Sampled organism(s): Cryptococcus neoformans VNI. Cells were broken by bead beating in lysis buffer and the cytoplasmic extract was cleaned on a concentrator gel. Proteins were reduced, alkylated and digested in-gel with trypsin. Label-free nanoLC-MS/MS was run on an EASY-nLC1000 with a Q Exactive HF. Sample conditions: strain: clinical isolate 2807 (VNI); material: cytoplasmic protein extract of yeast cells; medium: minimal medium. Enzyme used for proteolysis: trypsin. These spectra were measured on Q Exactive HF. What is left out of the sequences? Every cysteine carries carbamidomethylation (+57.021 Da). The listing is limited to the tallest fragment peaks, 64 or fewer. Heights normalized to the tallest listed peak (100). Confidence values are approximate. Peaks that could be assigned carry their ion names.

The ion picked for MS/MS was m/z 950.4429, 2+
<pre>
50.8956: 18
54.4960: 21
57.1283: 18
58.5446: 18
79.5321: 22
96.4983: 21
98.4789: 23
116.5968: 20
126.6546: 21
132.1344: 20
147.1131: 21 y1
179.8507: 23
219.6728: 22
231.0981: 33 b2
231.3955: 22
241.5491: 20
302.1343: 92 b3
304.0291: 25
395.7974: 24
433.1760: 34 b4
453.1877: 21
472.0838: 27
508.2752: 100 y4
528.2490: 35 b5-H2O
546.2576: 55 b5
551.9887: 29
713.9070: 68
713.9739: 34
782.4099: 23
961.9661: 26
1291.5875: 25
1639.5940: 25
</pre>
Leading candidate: TEAMLGSYGPQQEPYTK
Certainty: 0.90
Modifications: none; Chemical formula: C83H126N20O29S; Matched intensity: 38%; Backbone bonds with an ion: 6 of 16; Protein match: Rho GDP-dissociation inhibitor (CNAG_03316, J9VPZ7); Position in protein: 135-151; Organism: Cryptococcus neoformans; Measured neutral mass: 1898.871 Da; Stretches of unproven order: T1-E2, G6-E13, P14-T16